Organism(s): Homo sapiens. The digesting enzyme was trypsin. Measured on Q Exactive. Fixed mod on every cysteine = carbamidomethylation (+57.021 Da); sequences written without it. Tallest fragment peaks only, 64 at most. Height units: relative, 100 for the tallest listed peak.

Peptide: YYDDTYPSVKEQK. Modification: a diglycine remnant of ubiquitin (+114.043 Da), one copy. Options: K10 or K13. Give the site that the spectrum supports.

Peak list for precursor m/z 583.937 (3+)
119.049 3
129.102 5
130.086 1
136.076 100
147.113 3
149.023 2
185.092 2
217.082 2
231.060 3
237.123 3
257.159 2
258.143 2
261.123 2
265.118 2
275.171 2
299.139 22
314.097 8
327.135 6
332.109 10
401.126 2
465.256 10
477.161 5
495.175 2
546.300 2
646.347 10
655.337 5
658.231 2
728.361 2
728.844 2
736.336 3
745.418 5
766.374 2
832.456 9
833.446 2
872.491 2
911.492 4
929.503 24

ion(s): y1 at 147.113 and y2 at 275.171 | fits: K10 | does not fit: K13. The answer is K10, corresponding to YYDDTYPSVK(+114.04)EQK.

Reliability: very strong, 99%
Fragment matches: Y immonium (136.076), y7 (929.503), a2 (299.139), y7^2 (465.256), y4 (646.347), int DDT (332.109), y6 (832.456), int DDT-H2O (314.097), b2 (327.135), int PSVK(+114.04)E (655.337), y1-H2O (129.102), y5 (745.418), y7-H2O (911.492), int TY-CO (237.123), y1 (147.113), int DD (231.060), int PS (185.092), int YP (261.123), int YDDT (495.175), b5 (658.231), int TY (265.118), y2-NH3 (258.143), y2 (275.171), int DT (217.082), y2-H2O (257.159), y1-NH3 (130.086)